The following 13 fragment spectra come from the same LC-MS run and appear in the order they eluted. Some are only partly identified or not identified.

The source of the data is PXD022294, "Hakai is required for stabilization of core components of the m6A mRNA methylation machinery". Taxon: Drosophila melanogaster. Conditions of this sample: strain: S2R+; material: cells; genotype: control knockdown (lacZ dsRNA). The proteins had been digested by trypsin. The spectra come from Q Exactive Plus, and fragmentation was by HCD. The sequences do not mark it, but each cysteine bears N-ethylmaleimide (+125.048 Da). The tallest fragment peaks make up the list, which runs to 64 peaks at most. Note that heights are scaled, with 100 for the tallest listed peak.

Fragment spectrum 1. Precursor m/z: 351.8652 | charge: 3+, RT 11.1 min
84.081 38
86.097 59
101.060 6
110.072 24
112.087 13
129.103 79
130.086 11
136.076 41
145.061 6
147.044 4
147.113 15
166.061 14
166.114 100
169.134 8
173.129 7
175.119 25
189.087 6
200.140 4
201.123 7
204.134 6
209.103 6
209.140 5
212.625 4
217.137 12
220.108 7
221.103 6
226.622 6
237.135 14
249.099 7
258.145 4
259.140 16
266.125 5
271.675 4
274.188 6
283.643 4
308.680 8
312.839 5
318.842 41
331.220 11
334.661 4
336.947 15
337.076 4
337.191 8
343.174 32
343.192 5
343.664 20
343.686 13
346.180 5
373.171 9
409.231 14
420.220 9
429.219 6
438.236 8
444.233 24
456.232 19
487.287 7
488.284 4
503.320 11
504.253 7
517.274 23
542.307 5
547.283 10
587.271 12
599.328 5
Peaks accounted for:
ion	m/z
y1 +R	175.119
y4 +SAS	420.220
y5 +P	517.274
y5^2+	259.140
y8^2+ +ATK	409.231
y9^3+ +H	318.842
b2 +VH	237.135
b6-H2O^2+	308.680
a2	209.140
imm(K-NH3)	84.081
imm(H)	110.072
imm(R-NH3)	112.087
Assignment: VHATKPSASR (90%)
Modified residues: none
Backbone bonds with an ion: 5 of 9
Taxon: Drosophila melanogaster
Measured neutral mass: 1052.574 Da
Stretches of unproven order: A3-K5, S7-S9

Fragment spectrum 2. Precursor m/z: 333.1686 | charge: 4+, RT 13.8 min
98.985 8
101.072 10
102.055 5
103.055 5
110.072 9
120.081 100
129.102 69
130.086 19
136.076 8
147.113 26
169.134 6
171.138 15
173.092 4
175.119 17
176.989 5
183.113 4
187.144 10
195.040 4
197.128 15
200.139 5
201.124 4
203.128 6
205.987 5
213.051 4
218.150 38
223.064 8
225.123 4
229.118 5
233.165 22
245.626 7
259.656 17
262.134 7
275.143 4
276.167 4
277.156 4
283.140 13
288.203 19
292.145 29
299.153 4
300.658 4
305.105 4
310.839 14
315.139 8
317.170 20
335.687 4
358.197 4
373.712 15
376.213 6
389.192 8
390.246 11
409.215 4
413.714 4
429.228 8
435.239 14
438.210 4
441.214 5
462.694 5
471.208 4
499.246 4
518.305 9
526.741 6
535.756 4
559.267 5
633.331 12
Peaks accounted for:
ion	m/z
y1 +K	147.113
y2 +A	218.150
y9^2+	471.208
b7^2+	413.714
b9^2+ +NG	499.246
y1-H2O	129.102
y1-NH3	130.086
y2-H2O	200.139
y2-NH3	201.124
y9-NH3^2+	462.694
y10-NH3^2+	526.741
a2	233.165
internal-KGDH	438.210
imm(Q)	101.072
imm(H)	110.072
imm(F)	120.081
Assignment: FIKGDHQNGDAK (90%)
Modified residues: none
Backbone bonds with an ion: 5 of 11
Taxon: Drosophila melanogaster
Measured neutral mass: 1328.645 Da
Stretches of unproven order: F1-K3, G4-Q7, N8-G9

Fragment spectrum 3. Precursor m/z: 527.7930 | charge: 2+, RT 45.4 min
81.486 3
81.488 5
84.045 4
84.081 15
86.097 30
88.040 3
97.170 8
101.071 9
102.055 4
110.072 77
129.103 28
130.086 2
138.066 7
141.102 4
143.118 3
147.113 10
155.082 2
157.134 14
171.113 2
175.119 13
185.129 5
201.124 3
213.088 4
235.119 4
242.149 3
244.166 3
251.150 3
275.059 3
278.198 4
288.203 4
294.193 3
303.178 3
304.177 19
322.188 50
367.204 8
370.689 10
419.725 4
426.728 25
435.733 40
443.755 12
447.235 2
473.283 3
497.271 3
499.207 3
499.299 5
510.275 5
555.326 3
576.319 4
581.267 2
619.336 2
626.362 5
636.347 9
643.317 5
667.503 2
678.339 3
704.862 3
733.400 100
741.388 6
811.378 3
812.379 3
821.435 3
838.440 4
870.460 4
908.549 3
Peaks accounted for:
ion	m/z
y1 +R	175.119
y2 +Q	303.178
y4 +VA	473.283
y5 +Y	636.347
y6 +P	733.400
y6^2+	367.204
y7 +H	870.460
y7^2+	435.733
b2 +AL	185.129
b3 +H	322.188
b3-H2O	304.177
a2	157.134
a3	294.193
internal-VA-CO	143.118
internal-VA	171.113
internal-HP	235.119
internal-LH	251.150
imm(Q-NH3)	84.045
imm(L/I)	86.097
imm(Q)	101.071
imm(H)	110.072
Assignment: ALHPYVAQR (99%)
Modified residues: none
Backbone bonds with an ion: 6 of 8
Taxon: Drosophila melanogaster
Measured neutral mass: 1053.571 Da
Stretches of unproven order: A1-L2, V6-A7
Likely interfering peptide: KAIQANDPDAAISHK (3+, m/z 526.95): y1 147.113, y5 555.326, b6 626.362, b7 741.388, b8 838.440

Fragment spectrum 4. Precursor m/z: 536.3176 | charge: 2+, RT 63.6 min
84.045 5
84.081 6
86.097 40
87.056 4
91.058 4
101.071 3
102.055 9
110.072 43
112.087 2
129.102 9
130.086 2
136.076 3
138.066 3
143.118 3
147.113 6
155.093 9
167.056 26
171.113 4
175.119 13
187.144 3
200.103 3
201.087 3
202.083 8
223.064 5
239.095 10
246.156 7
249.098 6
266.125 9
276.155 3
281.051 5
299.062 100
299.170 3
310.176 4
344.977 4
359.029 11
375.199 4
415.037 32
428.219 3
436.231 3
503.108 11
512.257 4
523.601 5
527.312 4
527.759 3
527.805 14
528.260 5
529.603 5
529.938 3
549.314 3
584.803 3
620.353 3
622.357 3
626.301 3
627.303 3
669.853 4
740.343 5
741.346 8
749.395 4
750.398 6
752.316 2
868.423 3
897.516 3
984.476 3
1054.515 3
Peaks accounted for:
ion	m/z
y1 +R	175.119
y3 +AE	375.199
b9	897.516
parent-H2O^2+	527.312
parent-NH3^2+	527.805
imm(E-H2O)	84.045
imm(L/I)	86.097
imm(E)	102.055
imm(R-NH3)	112.087
Assignment: RLSAIGVAER (60%)
Measured neutral mass: 1070.621 Da

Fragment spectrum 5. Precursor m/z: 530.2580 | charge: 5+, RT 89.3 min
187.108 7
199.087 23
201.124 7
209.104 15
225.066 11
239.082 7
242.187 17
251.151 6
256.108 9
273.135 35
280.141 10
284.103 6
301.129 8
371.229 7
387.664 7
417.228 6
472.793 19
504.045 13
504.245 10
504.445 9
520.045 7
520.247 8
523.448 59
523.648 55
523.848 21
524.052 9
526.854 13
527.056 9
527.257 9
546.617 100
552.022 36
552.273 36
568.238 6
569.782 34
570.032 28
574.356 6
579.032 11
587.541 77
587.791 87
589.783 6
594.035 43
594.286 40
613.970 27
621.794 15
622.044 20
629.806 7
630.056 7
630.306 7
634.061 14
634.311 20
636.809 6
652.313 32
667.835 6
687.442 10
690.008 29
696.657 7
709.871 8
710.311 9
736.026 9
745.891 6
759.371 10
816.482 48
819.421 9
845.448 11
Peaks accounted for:
ion	m/z
y7^2+	417.228
y14^2+	819.421
y14^3+	546.617
y16^3+ +SD	613.970
y17^3+ +D	652.313
y18^3+ +L	690.008
y20^3+ +AH	759.371
b2 +NW	301.129
y2-H2O	242.187
b2-NH3	284.103
a2	273.135
parent-NH3^5+	526.854
internal-AAH	280.141
parent-NH3^5+ M+1	527.056
parent-NH3^5+ M+2	527.257
Assignment: NWAAHLDSDGPDRIHESDRNTIK (90%)
Modified residues: none
Backbone bonds with an ion: 7 of 22
Taxon: Drosophila melanogaster
Measured neutral mass: 2646.254 Da
Stretches of unproven order: N1-W2, A4-H5, S8-D9, G10-E16, S17-K23

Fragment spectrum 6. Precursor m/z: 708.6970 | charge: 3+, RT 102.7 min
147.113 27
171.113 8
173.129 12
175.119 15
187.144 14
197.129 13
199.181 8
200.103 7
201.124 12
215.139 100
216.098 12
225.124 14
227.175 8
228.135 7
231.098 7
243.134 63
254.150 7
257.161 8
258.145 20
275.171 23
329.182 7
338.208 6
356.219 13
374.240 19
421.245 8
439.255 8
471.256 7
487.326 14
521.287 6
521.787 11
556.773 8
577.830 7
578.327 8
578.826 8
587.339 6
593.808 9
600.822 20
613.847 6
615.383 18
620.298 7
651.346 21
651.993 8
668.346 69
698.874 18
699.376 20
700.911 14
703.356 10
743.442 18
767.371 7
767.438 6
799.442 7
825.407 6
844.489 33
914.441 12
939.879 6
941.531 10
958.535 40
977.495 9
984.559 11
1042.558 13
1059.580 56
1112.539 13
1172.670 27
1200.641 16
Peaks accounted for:
ion	m/z
y1 +R	175.119
y5	620.298
y6 +F	767.371
y7 +F	914.441
y9 +PT	1112.539
y9^2+	556.773
y16^2+	977.495
y16^3+	651.993
b2 +AV	171.113
a3	258.145
Assignment: AVDNLKNEKPTFFNTETR (90%)
Modified residues: none
Backbone bonds with an ion: 6 of 17
Measured neutral mass: 2123.069 Da
Stretches of unproven order: A1-V2, D3-K9, P10-T11, N14-T17
Likely interfering peptide: EILTNTQQLVQK (2+, m/z 707.90): y1 147.113, b2 243.134, y2 275.171, b3 356.219, y3 374.240, y4 487.326, y5 615.383, y6 743.442, y7 844.489, y8 958.535, y9 1059.580, y10 1172.670

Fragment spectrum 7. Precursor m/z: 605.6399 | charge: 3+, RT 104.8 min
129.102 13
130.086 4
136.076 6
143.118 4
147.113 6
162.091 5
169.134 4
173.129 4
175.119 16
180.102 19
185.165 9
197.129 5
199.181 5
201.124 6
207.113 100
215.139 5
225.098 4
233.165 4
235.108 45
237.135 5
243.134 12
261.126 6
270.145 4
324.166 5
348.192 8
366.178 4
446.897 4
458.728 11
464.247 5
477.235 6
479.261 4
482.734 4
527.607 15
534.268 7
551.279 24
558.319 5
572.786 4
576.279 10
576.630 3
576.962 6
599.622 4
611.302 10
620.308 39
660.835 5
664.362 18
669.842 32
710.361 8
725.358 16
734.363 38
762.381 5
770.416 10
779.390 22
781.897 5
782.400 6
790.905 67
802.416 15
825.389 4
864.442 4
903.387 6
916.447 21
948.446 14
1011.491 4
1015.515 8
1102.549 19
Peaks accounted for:
ion	m/z
y1 +R	175.119
y4 +STT	464.247
y5 +S	551.279
y6 +I	664.362
y7 +D	779.390
y8 +H	916.447
y8^2+	458.728
y9 +V	1015.515
y10 +S	1102.549
y11^2+ +H	620.308
y12^2+ +V	669.842
y13^2+ +E	734.363
y14^2+ +L	790.905
y14^3+	527.607
y15^2+ +F	864.442
y15^3+	576.630
b2 +SF	235.108
b3 +L	348.192
b4 +E	477.235
b10^2+	576.279
y11-H2O^2+	611.302
y12-H2O^2+	660.835
y13-H2O^2+	725.358
y14-H2O^2+	781.897
a2	207.113
internal-IS-CO	173.129
internal-IS	201.124
internal-LE-CO	215.139
internal-HS	225.098
internal-VH	237.135
internal-LE	243.134
internal-VHS	324.166
internal-EVH	366.178
internal-LEVH	479.261
y15^3+ M+1	576.962
y14-H2O^2+ M+1	782.400
Assignment: SFLEVHSVHDISSTTR (99%)
Modified residues: none
Backbone bonds with an ion: 13 of 15
Taxon: Drosophila melanogaster
Measured neutral mass: 1813.898 Da
Stretches of unproven order: S13-T15

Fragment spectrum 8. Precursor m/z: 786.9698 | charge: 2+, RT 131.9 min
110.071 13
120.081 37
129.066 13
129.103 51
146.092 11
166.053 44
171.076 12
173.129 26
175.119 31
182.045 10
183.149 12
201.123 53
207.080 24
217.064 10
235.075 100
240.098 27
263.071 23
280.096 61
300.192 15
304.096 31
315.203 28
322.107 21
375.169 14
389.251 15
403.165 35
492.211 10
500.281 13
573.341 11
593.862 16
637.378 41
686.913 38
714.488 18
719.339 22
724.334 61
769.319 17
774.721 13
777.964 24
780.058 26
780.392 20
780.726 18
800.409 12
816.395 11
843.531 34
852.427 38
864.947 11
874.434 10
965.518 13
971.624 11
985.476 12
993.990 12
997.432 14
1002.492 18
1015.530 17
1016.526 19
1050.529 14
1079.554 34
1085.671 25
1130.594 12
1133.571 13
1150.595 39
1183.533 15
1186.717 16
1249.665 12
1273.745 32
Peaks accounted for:
ion	m/z
y1 +R	175.119
y3 +TL	389.251
y6 +VLI	714.488
y7 +E	843.531
y8 +K	971.624
y9 +N	1085.671
y10 +T	1186.717
y10^2+	593.862
y11 +S	1273.745
y11^2+	637.378
y12^2+ +V	686.913
b2 +SL	201.123
b3 +V	300.192
a2	173.129
parent-H2O^2+	777.964
Assignment: SLVSTNKEVLITLR (99%)
Modified residues: none
Backbone bonds with an ion: 9 of 13
Taxon: Drosophila melanogaster
Measured neutral mass: 1571.925 Da
Stretches of unproven order: S1-L2, V9-I11, T12-L13
Likely interfering peptide: M[Oxidation]SSVANIKPLSFNM[Oxidation] (2+, m/z 785.88): y1 166.053, b2 235.075, y2 280.096, b3 322.107, b5 492.211, b7 719.339, y6 724.334, y7 852.427, y8 965.518, y9 1079.554, y10 1150.595, y11 1249.665

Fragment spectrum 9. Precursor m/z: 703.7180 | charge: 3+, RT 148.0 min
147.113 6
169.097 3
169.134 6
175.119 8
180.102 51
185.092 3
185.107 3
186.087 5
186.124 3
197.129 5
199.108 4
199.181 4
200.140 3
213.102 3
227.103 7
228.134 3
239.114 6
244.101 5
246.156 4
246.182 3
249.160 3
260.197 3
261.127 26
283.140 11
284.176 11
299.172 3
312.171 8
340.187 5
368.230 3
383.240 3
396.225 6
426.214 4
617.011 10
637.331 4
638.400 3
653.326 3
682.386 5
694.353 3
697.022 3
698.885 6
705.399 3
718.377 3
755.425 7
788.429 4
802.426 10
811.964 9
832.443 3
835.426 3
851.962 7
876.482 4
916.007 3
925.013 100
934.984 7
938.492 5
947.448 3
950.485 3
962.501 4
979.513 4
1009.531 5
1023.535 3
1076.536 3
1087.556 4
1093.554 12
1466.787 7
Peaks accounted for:
ion	m/z
y1 +K	147.113
y2 +V	246.182
y3 +H	383.240
y6 +IAA	638.400
y13^2+	698.885
y14^2+ +I	755.425
y15^2+ +I	811.964
y16^2+ +E	876.482
y17^2+ +P	925.013
y17^3+	617.011
b2 +LM[Oxidation]	261.127
y17-H2O^2+	916.007
b2-CH4SO	197.129
parent-CH4SO^3+	682.386
internal-PEI	340.187
Assignment: LM[Oxidation]PEIISTAERVDIAAHVK (99%)
Modified residues: oxidation on M2
Backbone bonds with an ion: 9 of 18
Taxon: Drosophila melanogaster
Measured neutral mass: 2108.132 Da
Stretches of unproven order: L1-M2, S7-D13, I14-A16

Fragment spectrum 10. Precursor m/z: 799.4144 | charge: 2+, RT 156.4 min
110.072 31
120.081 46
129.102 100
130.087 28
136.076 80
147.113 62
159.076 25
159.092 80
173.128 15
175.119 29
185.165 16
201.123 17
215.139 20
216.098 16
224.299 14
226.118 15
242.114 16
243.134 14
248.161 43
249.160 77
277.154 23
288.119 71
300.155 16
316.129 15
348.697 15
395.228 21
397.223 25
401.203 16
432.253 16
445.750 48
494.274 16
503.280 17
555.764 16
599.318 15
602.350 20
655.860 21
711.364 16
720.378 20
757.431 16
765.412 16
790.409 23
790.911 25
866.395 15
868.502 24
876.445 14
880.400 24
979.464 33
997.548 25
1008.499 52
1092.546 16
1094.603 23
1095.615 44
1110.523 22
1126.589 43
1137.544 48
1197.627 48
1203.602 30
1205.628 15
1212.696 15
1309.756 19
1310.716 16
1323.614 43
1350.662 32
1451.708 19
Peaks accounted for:
ion	m/z
y1 +K	147.113
y2 +T	248.161
y3 +F	395.228
y7	868.502
y8 +E	997.548
y9 +E	1126.589
y10 +A	1197.627
y10^2+	599.318
y11 +L	1310.716
y11^2+	655.860
y12^2+ +E	720.378
b2 +TG	159.076
b3 +E	288.119
b4 +L	401.203
b11	1203.602
b12 +F	1350.662
b13 +T	1451.708
y1-H2O	129.102
y1-NH3	130.087
parent-H2O^2+	790.409
internal-GEL	300.155
imm(F)	120.081
parent-H2O^2+ M+1	790.911
Assignment: TGELAEEFRVAFTK (99%)
Modified residues: none
Backbone bonds with an ion: 9 of 13
Taxon: Drosophila melanogaster
Measured neutral mass: 1596.814 Da
Stretches of unproven order: T1-G2, F8-A11

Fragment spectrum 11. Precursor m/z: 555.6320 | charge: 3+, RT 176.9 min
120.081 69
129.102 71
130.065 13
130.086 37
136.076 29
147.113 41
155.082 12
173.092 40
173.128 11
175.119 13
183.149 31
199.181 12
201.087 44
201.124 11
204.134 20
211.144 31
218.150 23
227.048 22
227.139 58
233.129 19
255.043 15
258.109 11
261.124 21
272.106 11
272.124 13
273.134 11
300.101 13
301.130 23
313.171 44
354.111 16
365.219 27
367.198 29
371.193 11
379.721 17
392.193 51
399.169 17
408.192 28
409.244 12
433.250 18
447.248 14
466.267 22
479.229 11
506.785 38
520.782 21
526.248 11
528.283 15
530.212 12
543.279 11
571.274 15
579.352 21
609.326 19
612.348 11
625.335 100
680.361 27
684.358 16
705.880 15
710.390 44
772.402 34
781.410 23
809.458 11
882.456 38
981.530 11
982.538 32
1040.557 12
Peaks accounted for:
ion	m/z
y1 +K	147.113
y3 +YV	409.244
y5 +AE	609.326
y6 +A	680.361
y7 +T	781.410
y8 +T	882.456
y9 +V	981.530
b2 +AE	201.087
b3 +A	272.124
b6 +EGI	571.274
b7 +L	684.358
y1-H2O	129.102
y1-NH3	130.086
a2	173.092
a6	543.279
internal-AEG	258.109
internal-AEGI	371.193
imm(Y)	136.076
Assignment: AEAEGILVTTAAEYVK (99%)
Modified residues: none
Backbone bonds with an ion: 10 of 15
Measured neutral mass: 1663.874 Da
Stretches of unproven order: A1-E2, E4-I6, A12-E13, Y14-V15

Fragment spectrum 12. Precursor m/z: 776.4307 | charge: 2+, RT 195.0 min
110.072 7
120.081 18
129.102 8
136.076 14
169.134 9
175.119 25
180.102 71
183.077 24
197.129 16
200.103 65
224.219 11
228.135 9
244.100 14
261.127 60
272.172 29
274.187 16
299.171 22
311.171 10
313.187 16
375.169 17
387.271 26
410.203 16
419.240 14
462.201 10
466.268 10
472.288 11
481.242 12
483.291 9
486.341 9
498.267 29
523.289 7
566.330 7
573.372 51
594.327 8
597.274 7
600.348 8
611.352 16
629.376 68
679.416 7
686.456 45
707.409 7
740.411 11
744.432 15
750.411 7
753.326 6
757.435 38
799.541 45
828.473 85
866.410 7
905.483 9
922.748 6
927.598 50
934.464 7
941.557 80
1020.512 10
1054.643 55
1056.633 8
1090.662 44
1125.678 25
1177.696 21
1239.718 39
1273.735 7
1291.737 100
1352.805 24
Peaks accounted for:
ion	m/z
y1 +R	175.119
y2 +V	274.187
y3 +I	387.271
y4 +V	486.341
y5 +S	573.372
y6 +L	686.456
y7 +L	799.541
y8 +Q	927.598
y9 +Y	1090.662
y10 +S	1177.696
y11 +N	1291.737
b2 +LM[Oxidation]	261.127
b3 +N	375.169
b4 +S	462.201
b6 +YQ	753.326
b7 +L	866.410
y11-H2O	1273.735
b2-CH4SO	197.129
b3-CH4SO	311.171
parent-CH4SO^2+	744.432
imm(Y)	136.076
Assignment: LM[Oxidation]NSYQLLSVIVR (99%)
Modified residues: oxidation on M2
Backbone bonds with an ion: 11 of 12
Taxon: Drosophila melanogaster
Measured neutral mass: 1550.847 Da
Stretches of unproven order: L1-M2
Likely interfering peptide: AQLNALLAQPIFPR (2+, m/z 776.46): b2 200.103, y2 272.172, b3 313.187, y3 419.240, b5 498.267, b6 611.352, y5 629.376, y6 757.435, y7 828.473, y8 941.557, y9 1054.643, y10 1125.678, y11 1239.718, y12 1352.805

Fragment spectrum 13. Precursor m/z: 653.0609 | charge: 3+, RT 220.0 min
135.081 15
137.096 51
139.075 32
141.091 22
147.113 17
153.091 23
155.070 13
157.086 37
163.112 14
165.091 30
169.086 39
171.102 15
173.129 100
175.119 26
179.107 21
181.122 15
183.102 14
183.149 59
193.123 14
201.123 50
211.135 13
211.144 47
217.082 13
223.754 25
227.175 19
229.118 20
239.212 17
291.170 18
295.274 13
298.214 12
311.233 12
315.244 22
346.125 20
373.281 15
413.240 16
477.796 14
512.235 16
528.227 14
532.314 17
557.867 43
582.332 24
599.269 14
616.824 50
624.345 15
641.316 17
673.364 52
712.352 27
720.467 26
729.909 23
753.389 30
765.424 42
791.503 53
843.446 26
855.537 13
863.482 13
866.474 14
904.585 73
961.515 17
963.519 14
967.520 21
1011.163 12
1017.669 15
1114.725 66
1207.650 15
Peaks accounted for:
ion	m/z
y1 +K	147.113
y3 +LI	373.281
y6 +SFL	720.467
y7 +A	791.503
y8 +L	904.585
y9 +I	1017.669
y10 +P	1114.725
y10^2+	557.867
b2 +SI	201.123
b8	843.446
b5-H2O	528.227
b6-H2O	641.316
b7-H2O	712.352
a2	173.129
internal-LAL	298.214
internal-SEE	346.125
Assignment: SISEELALPILASFLLIK (90%)
Modified residues: none
Backbone bonds with an ion: 8 of 17
Taxon: Drosophila melanogaster
Measured neutral mass: 1956.161 Da
Stretches of unproven order: S1-I2, S3-L8, S13-L15